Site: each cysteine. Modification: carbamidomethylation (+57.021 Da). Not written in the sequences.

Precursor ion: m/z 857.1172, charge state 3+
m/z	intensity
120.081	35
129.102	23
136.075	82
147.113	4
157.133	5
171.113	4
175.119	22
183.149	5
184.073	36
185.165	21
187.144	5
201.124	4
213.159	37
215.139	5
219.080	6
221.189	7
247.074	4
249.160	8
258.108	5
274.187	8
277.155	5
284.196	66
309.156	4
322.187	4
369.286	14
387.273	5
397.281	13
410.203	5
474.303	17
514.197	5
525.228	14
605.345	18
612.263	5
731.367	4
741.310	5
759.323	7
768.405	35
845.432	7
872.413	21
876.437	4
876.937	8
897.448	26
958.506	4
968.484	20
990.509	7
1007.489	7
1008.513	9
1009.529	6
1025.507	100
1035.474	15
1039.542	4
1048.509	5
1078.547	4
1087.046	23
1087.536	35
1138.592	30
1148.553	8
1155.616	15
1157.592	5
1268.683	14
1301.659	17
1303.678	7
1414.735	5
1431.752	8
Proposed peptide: LVALPPNTDSFLYLGAEYMSIVR
ID confidence: high, 99%
Modified residues: none; Formula: C119H185N27O34S; Monoisotopic mass: 2568.3298 Da; Mass error: -0.0 ppm; Explained intensity: 68%; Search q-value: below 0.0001; Observed mass: 2568.330 Da; Residues the ladder does not order: L1-V2, P5-F11
Peak assignments:
120.08,imm(F)
136.08,imm(Y)
171.11,internal VA
175.12,y1
185.17,a2
201.12,internal SI
213.16,b2
219.08,internal MS
249.16,internal LY-CO
258.11,internal GAE
274.19,y2
277.16,internal LY
284.20,b3
309.16,internal PPN
369.29,a4
387.27,y3
397.28,b4
410.20,internal PPNT
474.30,y4
525.23,internal PPNTD
605.35,y5
612.26,internal PPNTDS
768.41,y6
897.45,y7
968.48,y8
1007.49,y9-H2O
1025.51,y9
1138.59,y10
1268.68,b12
1301.66,y11
1414.74,y12
1431.75,b13

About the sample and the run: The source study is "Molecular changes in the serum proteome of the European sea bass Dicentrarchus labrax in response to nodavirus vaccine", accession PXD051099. The sample was obtained from Dicentrarchus labrax. The study characterises the serum proteome of European sea bass by shotgun proteomics and compares serum from fish vaccinated against red-spotted grouper nervous necrosis nodavirus (RGNNV) with serum from unvaccinated fish. Conditions of this sample: material: blood serum. Cleaved with trypsin. Instrument for these spectra: Orbitrap Exploris 480.